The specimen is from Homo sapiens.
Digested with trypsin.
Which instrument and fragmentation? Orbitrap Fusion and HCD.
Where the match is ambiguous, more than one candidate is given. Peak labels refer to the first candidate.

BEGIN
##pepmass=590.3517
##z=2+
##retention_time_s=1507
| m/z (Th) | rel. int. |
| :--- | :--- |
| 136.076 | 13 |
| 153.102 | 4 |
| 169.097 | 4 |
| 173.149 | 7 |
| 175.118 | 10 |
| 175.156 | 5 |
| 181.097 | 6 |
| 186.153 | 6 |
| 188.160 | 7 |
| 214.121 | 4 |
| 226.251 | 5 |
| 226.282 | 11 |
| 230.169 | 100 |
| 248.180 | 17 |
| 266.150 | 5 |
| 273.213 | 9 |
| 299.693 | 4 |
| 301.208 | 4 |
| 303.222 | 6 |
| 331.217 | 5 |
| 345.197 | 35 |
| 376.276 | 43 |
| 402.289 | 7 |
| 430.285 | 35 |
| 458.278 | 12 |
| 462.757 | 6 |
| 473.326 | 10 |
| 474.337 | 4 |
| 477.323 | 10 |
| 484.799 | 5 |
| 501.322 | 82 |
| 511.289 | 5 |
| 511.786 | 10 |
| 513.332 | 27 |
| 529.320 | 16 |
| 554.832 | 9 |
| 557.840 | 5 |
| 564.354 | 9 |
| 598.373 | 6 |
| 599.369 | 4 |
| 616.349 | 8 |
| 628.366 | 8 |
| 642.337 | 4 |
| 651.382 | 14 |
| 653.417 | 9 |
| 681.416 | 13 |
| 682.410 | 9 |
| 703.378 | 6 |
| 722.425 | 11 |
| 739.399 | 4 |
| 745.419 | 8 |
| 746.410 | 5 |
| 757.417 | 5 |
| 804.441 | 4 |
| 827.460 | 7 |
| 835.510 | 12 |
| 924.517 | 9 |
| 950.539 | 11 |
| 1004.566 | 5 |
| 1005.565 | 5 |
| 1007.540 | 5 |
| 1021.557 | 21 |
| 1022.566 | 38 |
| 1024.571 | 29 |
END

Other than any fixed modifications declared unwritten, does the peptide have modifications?
Yes, list a TMT 6/10/11-plex tag on the N-terminus and a TMT 6/10/11-plex tag on K7.

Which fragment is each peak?
- 376.276: y1 +K(+229.16)
- 477.323: y2 +T
- 564.354: y3 +S
- 651.382: y4 +S
- 722.425: y5 +A
- 835.510: y6 +L
- 345.197: b1 +(+229.16)-D
- 458.278: b2 +L
- 529.320: b3 +A
- 616.349: b4 +S
- 703.378: b5 +S
- 430.285: a2
- 501.322: a3
- 230.169: whole tag

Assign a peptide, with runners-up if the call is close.
(+229.16)-DLASSTK(+229.16)
Confidence: 99%

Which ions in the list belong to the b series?
b1, b2, b3, b4 and b5.

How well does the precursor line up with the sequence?
Calculated m/z 590.3529 implies an error of -2.0 ppm.

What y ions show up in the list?
y1, y2, y3, y4, y5 and y6.